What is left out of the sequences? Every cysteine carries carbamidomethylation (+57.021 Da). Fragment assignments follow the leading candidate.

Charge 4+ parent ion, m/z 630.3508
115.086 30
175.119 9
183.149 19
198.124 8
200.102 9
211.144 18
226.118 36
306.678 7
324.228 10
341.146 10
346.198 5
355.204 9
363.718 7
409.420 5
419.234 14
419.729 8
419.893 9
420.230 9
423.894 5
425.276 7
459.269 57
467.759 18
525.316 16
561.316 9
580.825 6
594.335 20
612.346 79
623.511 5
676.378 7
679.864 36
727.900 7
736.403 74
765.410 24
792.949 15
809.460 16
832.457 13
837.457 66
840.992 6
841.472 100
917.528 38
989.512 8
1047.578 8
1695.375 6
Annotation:
175.119 y1
917.528 y8
459.269 y8²⁺
419.893 y11³⁺
679.864 y12²⁺
736.403 y13²⁺
792.949 y14²⁺
841.472 y15²⁺
561.316 y15³⁺
525.316 b5
612.346 b6
306.678 b6²⁺
355.204 b7²⁺
837.457 b8
419.234 b8²⁺
467.759 b9²⁺
1047.578 b10
727.900 y13-NH3²⁺
832.457 y15-H2O²⁺
594.335 b6-H2O
346.198 b7-H2O²⁺
809.460 a8
183.149 int. PL-CO
198.124 int. PQ-CO
211.144 int. PL
226.118 int. PQ
324.228 int. PLL
341.146 int. PQD
425.276 int. PLLT
420.230 y11³⁺ isotope
Leading candidate: RPGTLSPQPLLTPQDPAALSFRR
Match probability: 0.90
Chemical formula: C112H184N34O32
Intensity explained: 85%
Backbone bonds with an ion: 10 of 22
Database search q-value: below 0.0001
Precursor neutral mass: 2517.374 Da
Order not fixed by the main ion series: R1-L5, P13-D15, P16-R22

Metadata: Organisms in this study: Homo sapiens and Mus musculus. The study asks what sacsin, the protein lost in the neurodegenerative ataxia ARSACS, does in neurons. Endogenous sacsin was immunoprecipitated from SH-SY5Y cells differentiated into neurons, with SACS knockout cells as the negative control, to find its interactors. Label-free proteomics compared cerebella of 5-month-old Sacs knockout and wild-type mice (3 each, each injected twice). Mouse cerebellum lysed in 8 M urea, in-solution trypsin digestion, label-free nLC-ESI-MS/MS on Orbitrap Exploris 480; sacsin immunoprecipitation eluates from differentiated SH-SY5Y cells analysed on Q Exactive HF. Sample conditions: strain: C57BL/6; material: cerebellum; genotype: Sacs knockout; extract: whole tissue lysate (8 M urea); method: Orbitrap Exploris 480. Peptides were produced with trypsin as the protease. MS/MS fragmentation: HCD.